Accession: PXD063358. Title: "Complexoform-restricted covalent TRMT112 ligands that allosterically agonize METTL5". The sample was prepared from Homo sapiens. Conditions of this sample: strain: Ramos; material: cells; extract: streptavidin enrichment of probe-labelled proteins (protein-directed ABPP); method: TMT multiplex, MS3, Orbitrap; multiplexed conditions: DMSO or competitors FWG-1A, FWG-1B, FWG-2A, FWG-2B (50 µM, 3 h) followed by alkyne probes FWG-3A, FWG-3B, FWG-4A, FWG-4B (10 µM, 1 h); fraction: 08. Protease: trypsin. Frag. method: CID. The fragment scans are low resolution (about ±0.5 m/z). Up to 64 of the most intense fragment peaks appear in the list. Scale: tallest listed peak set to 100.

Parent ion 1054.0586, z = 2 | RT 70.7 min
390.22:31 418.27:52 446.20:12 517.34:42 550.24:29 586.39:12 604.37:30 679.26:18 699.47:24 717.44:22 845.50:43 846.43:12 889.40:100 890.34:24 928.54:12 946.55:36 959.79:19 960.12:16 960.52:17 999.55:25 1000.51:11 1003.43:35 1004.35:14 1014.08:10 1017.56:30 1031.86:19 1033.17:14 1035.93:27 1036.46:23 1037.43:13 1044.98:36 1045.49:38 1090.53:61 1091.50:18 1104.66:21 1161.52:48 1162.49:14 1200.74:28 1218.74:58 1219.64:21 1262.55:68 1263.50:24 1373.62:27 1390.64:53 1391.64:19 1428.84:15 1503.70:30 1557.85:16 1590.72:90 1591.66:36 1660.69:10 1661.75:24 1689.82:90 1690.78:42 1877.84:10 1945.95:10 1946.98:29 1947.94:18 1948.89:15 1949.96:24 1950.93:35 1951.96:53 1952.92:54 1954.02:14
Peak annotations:
390.22  y3
550.24  y4
679.26  y5
889.40  y7
1003.43  y8
1090.53  y9
1161.52  y10
1262.55  y11
1390.64  y12
1503.70  y13
1590.72  y14
1689.82  y15
418.27  b1
517.34  b2
604.37  b3
717.44  b4
845.50  b5
946.55  b6
1017.56  b7
1104.66  b8
1218.74  b9
1428.84  b11
1557.85  b12
1373.62  y12-NH3
586.39  b3-H2O
699.47  b4-H2O
928.54  b6-H2O
999.55  b7-H2O
1200.74  b9-H2O
1045.49  precursor-H2O^2+
846.43  b5 iso1
890.34  y7 iso1
1004.35  y8 iso1
1091.50  y9 iso1
1162.49  y10 iso1
1219.64  b9 iso1
1263.50  y11 iso1
1391.64  y12 iso1
1591.66  y14 iso1
1690.78  y15 iso1
Peptide matches:
1. (tmtpro)-IVSLQTASNPIEC(cam)SQR 0.99
PTMs: a TMTpro tag on the N-terminus and carbamidomethylation on C13
Calculated monoisotopic mass: 2106.1064 Da
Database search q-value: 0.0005
Organism: Homo sapiens
Order taken from the database: P10-I11, S14-R16